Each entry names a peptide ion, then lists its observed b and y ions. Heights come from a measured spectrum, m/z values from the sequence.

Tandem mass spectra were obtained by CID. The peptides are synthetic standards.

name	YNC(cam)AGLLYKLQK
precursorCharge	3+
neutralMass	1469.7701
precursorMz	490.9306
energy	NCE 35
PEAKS
147.113 2.45 "y1"
275.171 1.74 "y2"
278.114 9.64 "b2"
340.211 1.89 "y5++"
388.255 7.78 "y3"
396.753 4.55 "y6++"
438.144 3.23 "b3"
453.295 3.42 "y7++"
481.805 28.37 "y8++"
509.181 0.87 "b4"
516.350 2.25 "y4"
517.324 18.66 "y9++"
542.268 1.72 "b9++"
566.203 2.08 "b5"
597.339 100.00 "y10++"
598.810 1.51 "b10++"
654.361 34.91 "y11++"
662.840 7.00 "b11++"
679.287 13.94 "b6"
679.414 13.94 "y5"
792.371 2.44 "b7"
792.498 2.44 "y6"
905.582 0.07 "y7"
955.434 0.06 "b8"
962.603 0.68 "y8"
1033.641 0.20 "y9"
1083.529 0.07 "b9"
1196.613 0.31 "b10"

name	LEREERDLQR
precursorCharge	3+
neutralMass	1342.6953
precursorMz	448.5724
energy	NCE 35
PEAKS
152.092 0.28 "y2++"
175.119 7.09 "y1"
200.121 0.03 "b3++"
208.634 0.39 "y3++"
243.134 1.19 "b2"
266.148 0.12 "y4++"
303.178 3.27 "y2"
329.164 0.14 "b5++"
344.198 22.72 "y5++"
399.235 17.49 "b3"
407.214 4.45 "b6++"
408.720 100.00 "y6++"
416.262 30.69 "y3"
464.728 22.22 "b7++"
473.241 4.53 "y7++"
521.270 7.23 "b8++"
528.278 37.94 "b4"
531.289 7.28 "y4"
551.292 0.22 "y8++"
585.299 18.48 "b9++"
657.320 5.02 "b5"
928.448 0.13 "b7"
1041.532 0.14 "b8"

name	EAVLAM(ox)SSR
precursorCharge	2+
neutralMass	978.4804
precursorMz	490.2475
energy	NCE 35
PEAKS
175.119 20.34 "y1"
201.087 13.26 "b2"
262.151 14.16 "y2"
284.131 2.60 "y5++"
300.155 16.46 "b3"
340.673 25.61 "y6++"
349.183 44.70 "y3"
390.208 35.01 "y7++"
413.239 14.10 "b4"
425.726 5.02 "y8++"
496.218 37.23 "y4"
567.255 100.00 "y5"
631.312 4.44 "b6"
680.340 74.17 "y6"
718.344 2.42 "b7"
779.408 11.41 "y7"
805.376 4.26 "b8"

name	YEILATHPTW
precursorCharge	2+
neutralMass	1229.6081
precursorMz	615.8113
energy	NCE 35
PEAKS
205.097 9.36 "y1"
293.113 100.00 "b2"
306.145 3.03 "y2"
403.198 32.28 "y3"
406.197 58.64 "b3"
413.216 1.81 "y7++"
463.243 1.44 "b8++"
469.758 11.28 "y8++"
513.766 8.19 "b9++"
519.281 35.91 "b4"
534.280 1.70 "y9++"
540.257 30.66 "y4"
590.318 24.52 "b5"
641.304 54.69 "y5"
691.366 18.47 "b6"
712.341 87.79 "y6"
825.425 84.33 "y7"
828.425 28.59 "b7"
925.478 2.47 "b8"
938.509 91.94 "y8"
1026.526 25.15 "b9"
1067.552 1.26 "y9"

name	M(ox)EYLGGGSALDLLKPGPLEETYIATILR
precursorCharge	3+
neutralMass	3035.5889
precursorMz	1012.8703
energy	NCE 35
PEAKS
287.190 0.08 "y5++"
288.203 0.40 "y2"
343.732 0.37 "y6++"
401.287 0.80 "y3"
425.263 1.15 "y7++"
440.149 15.70 "b3"
502.335 1.08 "y4"
540.308 1.03 "y9++"
553.233 4.63 "b4"
573.372 2.76 "y5"
610.254 2.78 "b5"
661.372 1.09 "y11++"
667.276 2.22 "b6"
686.456 2.65 "y6"
709.898 2.92 "y12++"
724.297 2.55 "b7"
738.409 2.95 "y13++"
781.400 0.60 "b15++"
786.935 51.56 "y14++"
809.911 1.38 "b16++"
811.329 5.33 "b8"
849.519 4.64 "y7"
850.983 44.80 "y15++"
858.437 1.58 "b17++"
882.366 3.67 "b9"
907.525 11.47 "y16++"
950.567 4.97 "y8"
964.067 10.41 "y17++"
979.501 3.82 "b19++"
995.450 17.36 "b10"
1021.580 7.17 "y18++"
1044.022 2.09 "b20++"
1078.122 7.65 "y19++"
1079.609 3.81 "y9"
1094.546 2.97 "b21++"
1110.477 5.11 "b11"
1113.641 9.71 "y20++"
1157.157 5.11 "y21++"
1185.668 14.59 "y22++"
1208.652 3.97 "y10"
1214.178 25.46 "y23++"
1223.561 3.72 "b12"
1232.619 2.35 "b23++"
1242.689 100.00 "y24++"
1299.231 22.66 "y25++"
1318.662 8.54 "b25++"
1321.736 1.62 "y11"
1336.645 12.39 "b13"
1375.204 1.15 "b26++"
1380.763 27.17 "y26++"
1418.789 2.09 "y12"
1431.746 1.71 "b27++"
1464.740 8.86 "b14"
1475.810 1.26 "y13"
1561.793 0.63 "b15"
1572.863 14.65 "y14"
1618.815 1.05 "b16"
1700.958 0.68 "y15"
1927.126 0.19 "y17"

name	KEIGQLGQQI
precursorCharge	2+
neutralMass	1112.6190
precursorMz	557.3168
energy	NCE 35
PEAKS
258.145 6.22 "b2"
260.160 19.68 "y2"
335.200 0.33 "b6++"
363.711 0.59 "b7++"
371.229 43.65 "b3"
388.219 3.78 "y3"
428.250 26.27 "b4"
445.241 25.39 "y4"
491.769 100.00 "b9++"
556.309 0.71 "b5"
558.325 0.22 "y5"
669.393 80.62 "b6"
686.383 3.45 "y6"
726.414 18.48 "b7"
743.405 33.15 "y7"
854.473 39.75 "b8"
856.489 12.96 "y8"
982.532 8.87 "b9"
985.531 0.45 "y9"

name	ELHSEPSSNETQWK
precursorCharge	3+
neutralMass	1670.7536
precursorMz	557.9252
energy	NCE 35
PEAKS
167.100 1.12 "y2++"
231.129 1.11 "y3++"
234.116 0.56 "b4++"
243.134 2.39 "b2"
281.653 4.61 "y4++"
333.192 81.01 "y2"
346.174 5.48 "y5++"
347.164 15.73 "b6++"
380.193 4.35 "b3"
390.680 62.99 "b7++"
403.196 54.00 "y6++"
434.196 68.65 "b8++"
446.712 100.00 "y7++"
461.251 38.23 "y3"
467.225 4.82 "b4"
490.228 2.44 "y8++"
491.217 34.45 "b9++"
538.754 53.76 "y9++"
562.298 25.00 "y4"
596.267 46.34 "b5"
603.275 0.92 "y10++"
606.262 25.95 "b11++"
646.791 4.60 "y11++"
670.292 64.26 "b12++"
691.341 77.25 "y5"
693.320 6.14 "b6"
715.321 6.09 "y12++"
763.331 75.00 "b13++"
771.863 2.43 "y13++"
780.352 59.42 "b7"
805.384 68.07 "y6"
867.384 31.52 "b8"
892.416 34.33 "y7"
979.448 3.88 "y8"
981.427 7.43 "b9"
1076.501 0.92 "y9"
1110.470 3.74 "b10"
1211.517 0.38 "b11"
1339.576 0.75 "b12"

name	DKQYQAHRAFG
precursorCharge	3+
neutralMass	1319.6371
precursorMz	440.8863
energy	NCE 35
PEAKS
223.108 7.60 "y2"
244.129 11.11 "b2"
268.129 3.28 "b4++"
294.145 16.99 "y3"
294.156 16.99 "y5++"
329.675 16.34 "y6++"
332.158 5.89 "b5++"
367.677 8.38 "b6++"
372.188 14.72 "b3"
393.704 16.41 "y7++"
436.206 0.93 "b7++"
450.246 24.11 "y4"
475.236 31.17 "y8++"
514.257 14.59 "b8++"
535.251 16.44 "b4"
539.265 100.00 "y9++"
549.776 18.61 "b9++"
587.305 42.94 "y5"
603.312 31.12 "y10++"
623.310 15.34 "b10++"
658.342 35.04 "y6"
663.310 3.01 "b5"
734.347 2.25 "b6"
786.401 4.09 "y7"
871.406 0.27 "b7"

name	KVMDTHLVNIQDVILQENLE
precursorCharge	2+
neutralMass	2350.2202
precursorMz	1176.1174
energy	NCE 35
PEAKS
359.211 0.28 "b3"
375.187 1.45 "y3"
474.238 9.49 "b4"
504.230 3.25 "y4"
575.286 2.18 "b5"
576.316 1.27 "b10++"
632.289 7.10 "y5"
640.345 1.62 "b11++"
697.858 9.44 "b12++"
712.345 6.20 "b6"
745.373 14.86 "y6"
747.393 4.03 "b13++"
803.935 9.25 "b14++"
825.429 13.98 "b7"
858.457 7.89 "y7"
860.477 7.10 "b15++"
924.497 53.52 "b8"
924.506 53.52 "b16++"
939.502 7.26 "y16++"
957.525 11.18 "y8"
989.027 30.79 "b17++"
1038.540 18.81 "b9"
1046.049 36.45 "b18++"
1062.536 4.39 "y18++"
1072.552 2.26 "y9"
1102.591 100.00 "b19++"
1112.070 12.41 "y19++"
1151.624 29.00 "b10"
1200.611 7.43 "y10"
1279.683 18.42 "b11"
1313.695 4.36 "y11"
1394.710 23.33 "b12"
1427.738 8.64 "y12"
1493.778 31.93 "b13"
1526.806 3.98 "y13"
1606.862 53.61 "b14"
1639.890 2.48 "y14"
1719.946 29.42 "b15"
1776.949 3.09 "y15"
1848.005 8.93 "b16"
1877.997 17.40 "y16"
1977.047 2.20 "b17"
1993.024 1.80 "y17"

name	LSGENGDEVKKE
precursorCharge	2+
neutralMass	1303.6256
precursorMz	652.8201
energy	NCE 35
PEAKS
201.123 3.54 "b2"
258.145 4.53 "b3"
276.155 33.96 "y2"
374.198 0.43 "y6++"
387.187 8.15 "b4"
402.709 0.84 "y7++"
404.250 30.59 "y3"
459.730 12.88 "y8++"
501.230 6.01 "b5"
503.319 20.59 "y4"
515.246 6.56 "b10++"
524.251 7.27 "y9++"
552.762 100.00 "y10++"
558.252 1.99 "b6"
579.293 41.75 "b11++"
596.278 75.98 "y11++"
632.361 38.55 "y5"
673.279 18.31 "b7"
747.388 6.92 "y6"
802.321 9.53 "b8"
804.410 29.57 "y7"
901.390 31.71 "b9"
918.453 49.19 "y8"
1029.485 26.03 "b10"
1047.495 5.94 "y9"
1104.517 26.07 "y10"
1157.580 4.19 "b11"
1191.549 5.77 "y11"